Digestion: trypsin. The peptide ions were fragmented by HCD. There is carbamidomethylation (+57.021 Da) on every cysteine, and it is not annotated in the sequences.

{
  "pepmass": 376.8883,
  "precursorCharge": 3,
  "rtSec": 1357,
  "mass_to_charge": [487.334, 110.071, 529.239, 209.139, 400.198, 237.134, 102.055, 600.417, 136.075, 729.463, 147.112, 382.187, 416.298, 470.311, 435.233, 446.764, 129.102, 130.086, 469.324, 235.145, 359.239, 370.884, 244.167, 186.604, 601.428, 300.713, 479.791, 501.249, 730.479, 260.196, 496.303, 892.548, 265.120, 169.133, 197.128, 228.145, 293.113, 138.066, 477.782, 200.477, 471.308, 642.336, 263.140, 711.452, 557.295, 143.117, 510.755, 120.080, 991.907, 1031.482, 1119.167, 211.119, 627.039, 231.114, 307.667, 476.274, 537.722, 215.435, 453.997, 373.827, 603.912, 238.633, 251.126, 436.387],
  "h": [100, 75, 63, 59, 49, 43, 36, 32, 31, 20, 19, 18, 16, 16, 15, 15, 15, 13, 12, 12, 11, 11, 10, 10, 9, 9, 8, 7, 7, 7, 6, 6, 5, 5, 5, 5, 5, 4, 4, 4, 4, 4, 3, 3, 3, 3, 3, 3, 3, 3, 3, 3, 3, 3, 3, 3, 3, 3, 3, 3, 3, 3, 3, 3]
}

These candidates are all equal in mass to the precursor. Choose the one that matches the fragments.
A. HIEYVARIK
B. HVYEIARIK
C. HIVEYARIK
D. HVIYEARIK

Result: B, HVYEIARIK. Compare the matched b and y ions: 8 for A, 15 for B, 8 for C and 10 for D.

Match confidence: 0.99
Identified fragments:
147.112 → y(1) +K
260.196 → y(2) +I
416.298 → y(3) +R
487.334 → y(4) +A
244.167 → y(4)++
600.417 → y(5) +I
300.713 → y(5)++
729.463 → y(6) +E
446.764 → y(7)++ +Y
496.303 → y(8)++ +V
237.134 → b(2) +HV
400.198 → b(3) +Y
529.239 → b(4) +E
265.120 → b(4)++
435.233 → b(7)++ +IAR
129.102 → y(1)-H2O
130.086 → y(1)-NH3
469.324 → y(4)-H2O
470.311 → y(4)-NH3
711.452 → y(6)-H2O
382.187 → b(3)-H2O
209.139 → a(2)
370.884 → precursor-H2O+++
228.145 → int. AR
235.145 → int. VY-CO
263.140 → int. VY
293.113 → int. YE
102.055 → imm(E)
110.071 → imm(H)
136.075 → imm(Y)